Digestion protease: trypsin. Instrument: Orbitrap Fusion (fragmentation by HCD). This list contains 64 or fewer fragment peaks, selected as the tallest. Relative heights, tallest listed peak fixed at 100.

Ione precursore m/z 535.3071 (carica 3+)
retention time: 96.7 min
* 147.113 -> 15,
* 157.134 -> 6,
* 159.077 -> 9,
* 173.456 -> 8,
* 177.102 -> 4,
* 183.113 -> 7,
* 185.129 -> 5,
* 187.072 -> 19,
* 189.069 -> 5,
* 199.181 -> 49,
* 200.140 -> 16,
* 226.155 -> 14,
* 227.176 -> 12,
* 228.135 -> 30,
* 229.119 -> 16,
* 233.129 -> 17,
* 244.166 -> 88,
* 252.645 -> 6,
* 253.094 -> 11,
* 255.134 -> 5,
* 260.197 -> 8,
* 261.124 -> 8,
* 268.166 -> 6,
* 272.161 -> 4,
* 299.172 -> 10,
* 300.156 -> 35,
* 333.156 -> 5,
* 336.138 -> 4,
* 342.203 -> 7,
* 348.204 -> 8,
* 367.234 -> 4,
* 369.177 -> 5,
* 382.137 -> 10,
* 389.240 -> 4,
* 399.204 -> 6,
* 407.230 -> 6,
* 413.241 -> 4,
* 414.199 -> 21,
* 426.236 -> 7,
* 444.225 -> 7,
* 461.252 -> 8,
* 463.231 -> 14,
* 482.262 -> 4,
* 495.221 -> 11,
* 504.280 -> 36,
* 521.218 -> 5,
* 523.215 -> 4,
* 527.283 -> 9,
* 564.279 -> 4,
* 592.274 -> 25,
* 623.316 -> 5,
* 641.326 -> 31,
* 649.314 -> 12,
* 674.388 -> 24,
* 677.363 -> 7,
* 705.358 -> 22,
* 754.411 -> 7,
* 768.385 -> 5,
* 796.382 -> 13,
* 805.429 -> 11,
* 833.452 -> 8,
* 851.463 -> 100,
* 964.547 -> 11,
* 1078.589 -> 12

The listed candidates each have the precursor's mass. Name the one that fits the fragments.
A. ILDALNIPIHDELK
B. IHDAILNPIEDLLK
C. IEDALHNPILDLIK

Answer: A (ILDALNIPIHDELK).

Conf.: very high
What each peak is:
ion	m/z
y1	147.113
a2	199.181
b2	227.176
y2	260.197
internal ALN	299.172
internal LDA	300.156
b3	342.203
internal PIH	348.204
internal HDE	382.137
y3	389.240
b4	413.241
internal DALN	414.199
y7(2+)	426.236
internal PIHD	463.231
internal IHDE	495.221
internal PIHDE	592.274
y5-H2O	623.316
y5	641.326
internal PIHDEL	705.358
y6	754.411
y7-H2O	833.452
y7	851.463
y8	964.547
y9	1078.589
Likely interfering peptide: KFGQMGFMGLPYPK, charge 3, m/z 534.27; its peaks: y2 244.166, y3 407.230, b4 461.252, y4 504.280, b6 649.314, y6 674.388, b7 796.382, y7 805.429